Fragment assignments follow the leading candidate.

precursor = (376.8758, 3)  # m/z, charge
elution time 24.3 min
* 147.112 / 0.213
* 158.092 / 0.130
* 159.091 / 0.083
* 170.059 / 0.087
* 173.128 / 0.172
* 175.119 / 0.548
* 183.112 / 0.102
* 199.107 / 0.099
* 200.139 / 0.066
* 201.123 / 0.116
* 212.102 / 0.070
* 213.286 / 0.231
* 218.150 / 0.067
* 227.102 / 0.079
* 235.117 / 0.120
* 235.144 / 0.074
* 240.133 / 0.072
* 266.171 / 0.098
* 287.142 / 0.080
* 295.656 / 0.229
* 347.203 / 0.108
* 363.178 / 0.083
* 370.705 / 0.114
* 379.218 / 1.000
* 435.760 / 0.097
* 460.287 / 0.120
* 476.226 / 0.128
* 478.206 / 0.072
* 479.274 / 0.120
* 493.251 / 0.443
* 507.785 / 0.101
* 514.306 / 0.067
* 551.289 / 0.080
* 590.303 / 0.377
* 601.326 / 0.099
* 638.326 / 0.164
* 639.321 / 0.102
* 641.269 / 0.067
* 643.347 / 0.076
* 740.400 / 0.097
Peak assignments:
y1	175.119
y4++	266.171
y6++	379.218
y7++	435.760
y8++	479.274
y9++	507.785
y1-NH3	158.092
y4-NH3	514.306
y5-NH3	643.347
y6-NH3	740.400
y6-NH3++	370.705
Proposed peptides:
#1 GGGSLPESLRR (99%)
Monoisotopic mass: 1127.6047 Da
Mass error: +0.8 ppm
Share of listed intensity explained: 39%
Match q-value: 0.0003
Protein match: UDP-glucose 4-epimerase (GALE, Q14376)
Order not shown by the fragments: P6-E7, S8-R10

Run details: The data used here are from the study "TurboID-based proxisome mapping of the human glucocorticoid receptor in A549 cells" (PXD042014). The sample material stems from Homo sapiens. Recorded for this sample: strain: A549; material: cells; extract: streptavidin pull-down of biotinylated proteins. Protein cleavage by trypsin. Run on Q Exactive HF, fragmented with HCD.